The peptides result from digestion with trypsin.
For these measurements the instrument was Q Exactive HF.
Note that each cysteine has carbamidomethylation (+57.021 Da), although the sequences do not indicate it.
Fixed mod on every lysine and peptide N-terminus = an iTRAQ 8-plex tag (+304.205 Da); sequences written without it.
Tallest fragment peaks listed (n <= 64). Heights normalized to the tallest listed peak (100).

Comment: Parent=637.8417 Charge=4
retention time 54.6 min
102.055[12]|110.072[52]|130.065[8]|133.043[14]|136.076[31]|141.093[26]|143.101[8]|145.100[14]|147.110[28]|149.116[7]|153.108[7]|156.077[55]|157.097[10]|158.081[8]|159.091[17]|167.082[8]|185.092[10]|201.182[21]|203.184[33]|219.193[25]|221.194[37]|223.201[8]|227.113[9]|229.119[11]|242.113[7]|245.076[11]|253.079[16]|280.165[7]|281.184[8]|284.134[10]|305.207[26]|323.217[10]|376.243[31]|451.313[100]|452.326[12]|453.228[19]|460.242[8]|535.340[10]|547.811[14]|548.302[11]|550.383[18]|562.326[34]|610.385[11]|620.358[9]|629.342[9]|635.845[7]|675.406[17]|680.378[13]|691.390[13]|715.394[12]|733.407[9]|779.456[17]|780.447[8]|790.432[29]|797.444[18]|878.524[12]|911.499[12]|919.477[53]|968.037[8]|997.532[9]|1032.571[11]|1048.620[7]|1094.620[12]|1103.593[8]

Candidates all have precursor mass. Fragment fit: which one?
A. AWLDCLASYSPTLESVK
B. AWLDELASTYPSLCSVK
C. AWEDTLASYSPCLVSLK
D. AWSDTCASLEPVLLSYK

Chosen: B (AWLDELASTYPSLCSVK).

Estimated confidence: 99%
Peak identities: immonium E (102.055), immonium C(cam) (133.043), immonium Y (136.076), immonium W (159.091), b(1) (376.243), y(1) (451.313), y(7) 2+ (547.811), y(2) (550.383), b(2) (562.326), y(8) 2+ (629.342), b(3) (675.406), b(4) (790.432), y(4) (797.444), b(5) (919.477), b(6) (1032.571), y(7) (1094.620), b(7) (1103.593)